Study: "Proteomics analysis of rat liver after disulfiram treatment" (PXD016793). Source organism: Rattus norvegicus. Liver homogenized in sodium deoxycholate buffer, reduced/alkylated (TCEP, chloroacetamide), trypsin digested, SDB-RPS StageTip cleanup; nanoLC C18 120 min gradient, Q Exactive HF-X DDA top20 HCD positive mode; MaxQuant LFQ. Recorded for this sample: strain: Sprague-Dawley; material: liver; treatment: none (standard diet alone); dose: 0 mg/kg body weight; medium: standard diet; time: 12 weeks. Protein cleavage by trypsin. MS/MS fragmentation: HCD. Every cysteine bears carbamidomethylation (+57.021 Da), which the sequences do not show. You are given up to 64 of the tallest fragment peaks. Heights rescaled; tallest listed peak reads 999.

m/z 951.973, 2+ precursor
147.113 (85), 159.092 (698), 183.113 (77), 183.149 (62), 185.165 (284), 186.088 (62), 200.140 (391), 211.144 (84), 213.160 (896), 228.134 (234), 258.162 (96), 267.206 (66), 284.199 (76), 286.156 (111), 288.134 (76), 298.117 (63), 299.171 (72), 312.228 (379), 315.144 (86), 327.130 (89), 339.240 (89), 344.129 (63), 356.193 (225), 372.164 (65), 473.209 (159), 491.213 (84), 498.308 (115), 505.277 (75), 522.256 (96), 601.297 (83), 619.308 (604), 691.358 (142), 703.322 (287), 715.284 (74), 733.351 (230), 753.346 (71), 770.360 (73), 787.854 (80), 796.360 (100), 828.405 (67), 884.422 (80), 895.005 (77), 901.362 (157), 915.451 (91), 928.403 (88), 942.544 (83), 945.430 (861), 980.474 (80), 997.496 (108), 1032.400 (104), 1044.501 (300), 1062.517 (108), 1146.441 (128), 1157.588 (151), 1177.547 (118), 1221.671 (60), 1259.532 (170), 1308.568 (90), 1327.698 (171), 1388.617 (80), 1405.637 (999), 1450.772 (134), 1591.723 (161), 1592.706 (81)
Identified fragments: y1 +K (147.113) | y4 +MNI (505.277) | y5 +W (691.358) | y7 +SH (915.451) | y8 +F (1062.517) | y9 +D (1177.547) | y11 +PM (1405.637) | y11++ (703.322) | y12 +W (1591.723) | y12++ (796.360) | b2 +VL (213.160) | b3 +V (312.228) | b4 +W (498.308) | y8-H2O (1044.501) | y11-NH3 (1388.617) | y12-NH3++ (787.854) | a2 (185.165) | int. NI-CO (200.140) | int. NI (228.134) | int. VW-CO (258.162) | int. VW (286.156) | int. PMD (344.129) | int. FSH (372.164) | int. PMDFSH (715.284) | Imm-W (159.092)
Ranking:
1) VLVWPMDFSHWMNIK	very strong, 99%
Mods: none; Formula: C91H131N21O20S2; Calculated monoisotopic mass: 1901.9321 Da; Matched intensity: 54%; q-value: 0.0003; Measured neutral mass: 1901.931 Da